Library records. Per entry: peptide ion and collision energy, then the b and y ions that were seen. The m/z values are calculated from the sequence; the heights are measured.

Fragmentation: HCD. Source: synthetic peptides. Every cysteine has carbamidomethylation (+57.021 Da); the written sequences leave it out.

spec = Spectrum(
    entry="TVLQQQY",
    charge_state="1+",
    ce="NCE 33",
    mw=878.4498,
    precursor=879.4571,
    masses=[182.081,201.123,310.140,314.207,438.198,442.266,570.325,698.383],
    heights=[32,100,20,36,13,36,21,7],
    ann=["y1","b2","y2","b3","y3","b4","b5","b6"]
)

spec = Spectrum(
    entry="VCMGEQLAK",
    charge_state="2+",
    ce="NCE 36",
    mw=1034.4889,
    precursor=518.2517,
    masses=[147.113,218.150,260.106,331.234,391.147,459.293,468.717,588.335,645.357,776.397,936.428],
    heights=[19,26,56,25,2,20,7,8,94,100,34],
    ann=["y1","y2","b2","y3","b3","y4","y8 2+","y5","y6","y7","y8"]
)

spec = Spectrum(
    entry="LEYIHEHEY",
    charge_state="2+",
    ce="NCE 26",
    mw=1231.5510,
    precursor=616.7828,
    masses=[182.081,243.134,311.124,357.646,406.197,414.188,448.183,461.725,495.719,519.281,526.246,560.241,577.225,656.340,714.284,785.383,827.368,922.442,990.432,1051.484,1119.474],
    heights=[7,81,9,5,41,6,22,15,73,4,72,35,18,10,74,14,43,27,100,7,20],
    ann=["y1","b2","y2","y5 2+","b3","y6 2+","y3","b7 2+","y7 2+","b4","b8 2+","y8 2+","y4","b5","y5","b6","y6","b7","y7","b8","y8"]
)

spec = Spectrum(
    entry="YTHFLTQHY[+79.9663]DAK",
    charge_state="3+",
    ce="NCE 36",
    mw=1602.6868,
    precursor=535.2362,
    masses=[147.113,167.092,218.150,265.118,333.177,357.136,402.177,471.689,528.232,549.246,576.207,601.766,662.330,670.295,693.779,713.265,942.372,1055.456,1202.524],
    heights=[48,10,100,9,12,13,31,15,12,14,50,24,8,12,7,56,28,20,14],
    ann=["y1","y3 2+","y2","b2","y3","y5 2+","b3","y7 2+","y8 2+","b4","y4","y9 2+","b5","y10 2+","b10 2+","y5","y7","y8","y9"]
)

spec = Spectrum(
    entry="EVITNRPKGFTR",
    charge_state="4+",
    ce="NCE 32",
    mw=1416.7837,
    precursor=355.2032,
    masses=[175.119,276.167,325.854,353.206,359.537,397.232,423.235,431.256,480.257,488.278,538.802,595.344,608.352,705.404],
    heights=[18,7,2,2,15,1,6,6,32,50,100,4,4,18],
    ann=["y1","y2","y8 3+","y6 2+","y9 3+","y10 3+","y3","y7 2+","y4","y8 2+","y9 2+","y10 2+","y5","y6"]
)

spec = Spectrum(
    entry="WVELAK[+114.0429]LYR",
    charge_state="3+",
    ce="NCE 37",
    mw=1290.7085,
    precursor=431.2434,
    masses=[175.119,286.155,338.182,347.206,382.724,415.198,451.266,528.282,599.319,693.404,764.441,877.525,1006.568],
    heights=[39,11,68,1,2,9,100,2,4,19,25,13,5],
    ann=["y1","b2","y2","y4 2+","y5 2+","b3","y3","b4","b5","y4","y5","y6","y7"]
)